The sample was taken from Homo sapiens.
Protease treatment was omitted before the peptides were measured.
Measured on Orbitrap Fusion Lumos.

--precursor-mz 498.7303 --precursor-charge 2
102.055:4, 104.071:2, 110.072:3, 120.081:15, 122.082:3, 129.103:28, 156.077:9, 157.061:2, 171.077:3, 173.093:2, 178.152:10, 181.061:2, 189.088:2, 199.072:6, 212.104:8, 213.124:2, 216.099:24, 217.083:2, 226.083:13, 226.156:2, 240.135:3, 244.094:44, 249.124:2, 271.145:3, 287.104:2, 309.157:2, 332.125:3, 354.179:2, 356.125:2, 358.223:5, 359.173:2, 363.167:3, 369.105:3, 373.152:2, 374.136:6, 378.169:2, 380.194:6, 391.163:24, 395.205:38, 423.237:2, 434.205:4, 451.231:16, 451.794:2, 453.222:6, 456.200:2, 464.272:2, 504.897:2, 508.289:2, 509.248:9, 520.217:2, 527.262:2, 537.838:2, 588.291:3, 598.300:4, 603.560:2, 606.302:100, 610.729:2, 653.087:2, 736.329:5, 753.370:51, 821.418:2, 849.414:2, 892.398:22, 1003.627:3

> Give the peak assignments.
y(1) (156.077), y(4) (395.205), y(5) (509.248), y(6) (606.302), y(7) (753.370), b(2) (244.094), b(3) (391.163), b(2)-H2O (226.083), b(3)-H2O (373.152), b(3)-NH3 (374.136), a(2) (216.099), a(3) (363.167), int(PN) (212.104), int(PAA) (240.135), int(PNP) (309.157), int(NPAA) (354.179), int(FPN) (359.173), int(PNPA) (380.194), int(PNPAA) (451.231), E immonium (102.055), H immonium (110.072), F immonium (120.081)

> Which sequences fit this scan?
NEFPNPAAH
Est. probability: 0.99

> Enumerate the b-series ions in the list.
b2 and b3.

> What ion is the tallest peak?
It is y(6) at m/z 606.302: the last 6 residues (PNPAAH), charge 1+.

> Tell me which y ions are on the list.
y1, y4, y5, y6 and y7.